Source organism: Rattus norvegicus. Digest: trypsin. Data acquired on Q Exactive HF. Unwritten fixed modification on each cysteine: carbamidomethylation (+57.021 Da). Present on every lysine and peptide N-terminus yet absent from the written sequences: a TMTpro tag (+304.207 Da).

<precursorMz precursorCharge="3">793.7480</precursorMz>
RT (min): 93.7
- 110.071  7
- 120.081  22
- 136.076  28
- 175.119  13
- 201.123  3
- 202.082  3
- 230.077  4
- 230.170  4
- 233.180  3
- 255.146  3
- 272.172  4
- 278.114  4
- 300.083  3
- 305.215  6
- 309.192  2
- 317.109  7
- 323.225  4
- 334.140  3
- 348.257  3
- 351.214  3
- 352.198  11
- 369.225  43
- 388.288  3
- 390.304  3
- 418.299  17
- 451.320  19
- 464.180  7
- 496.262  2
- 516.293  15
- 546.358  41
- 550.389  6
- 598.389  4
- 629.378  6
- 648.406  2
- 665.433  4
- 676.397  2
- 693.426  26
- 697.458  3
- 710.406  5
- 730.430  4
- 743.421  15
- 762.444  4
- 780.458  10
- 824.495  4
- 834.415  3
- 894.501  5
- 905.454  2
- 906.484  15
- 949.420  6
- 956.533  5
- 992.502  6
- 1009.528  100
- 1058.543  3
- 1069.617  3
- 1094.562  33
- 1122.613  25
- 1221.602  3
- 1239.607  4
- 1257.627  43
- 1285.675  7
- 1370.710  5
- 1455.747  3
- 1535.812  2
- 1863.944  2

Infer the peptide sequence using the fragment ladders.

The precursor ion (m/z 793.7480, charge 3+) has a neutral mass of 2378.222 Da.

y series, C-terminal end first, starting from the mass of water plus a proton (19.018):
y1 175.119: +156.101 = R
y2 272.172: +97.053 = P
y3 369.225: +97.053 = P
y4 516.293: +147.068 = F
y5 629.378: +113.085 = L/I
y6 743.421: +114.043 = N
y7 906.484: +163.063 = Y
y9 1094.562: +188.078 = a gap that could be G + M, or S + T
y10 1257.627: +163.065 = Y
y11 1370.710: +113.083 = L/I
Between the last y ion and the whole peptide (MH+): 1008.52 = residues left unassigned

Stepping through the b ions from the N-terminus, beginning from a proton (1.007):
b1 418.299: +417.292 = L/I with the terminal +304.21
b2 546.358: +128.059 = Q
b3 693.426: +147.068 = F
b4 780.458: +87.032 = S
b5 894.501: +114.043 = N
b6 1009.528: +115.027 = D
b7 1122.613: +113.085 = L/I
b8 1285.675: +163.062 = Y
b ion 1863.944: +578.269 = residues left unassigned

Result: LQFSNDLY<188.078>YNLFPPR, incomplete where a mass is shown. Leu and Ile weigh the same, so both are written L.

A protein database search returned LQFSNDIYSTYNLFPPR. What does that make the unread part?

- ST: calculated 188.080, observed 188.078
Its calculated mass is 2378.223 Da, and the precursor gives 2378.222.

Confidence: near certain
Fragment matches:
120.081,imm. F
136.076,imm. Y
175.119,y1
202.082,internal SN
230.077,internal ND
255.146,y2-NH3
272.172,y2
278.114,internal YN
305.215,tag ion
317.109,internal SND
351.214,y3-H2O
352.198,y3-NH3
369.225,y3
390.304,a1
418.299,b1
464.180,internal FSND
516.293,y4
546.358,b2
629.378,y5
665.433,a3
676.397,b3-NH3
693.426,b3
743.421,y6
762.444,b4-H2O
780.458,b4
894.501,b5
906.484,y7
992.502,b6-NH3
1009.528,b6
1094.562,y9
1122.613,b7
1239.607,y10-H2O
1257.627,y10
1285.675,b8
1370.710,y11
1455.747,b10-H2O
1863.944,b13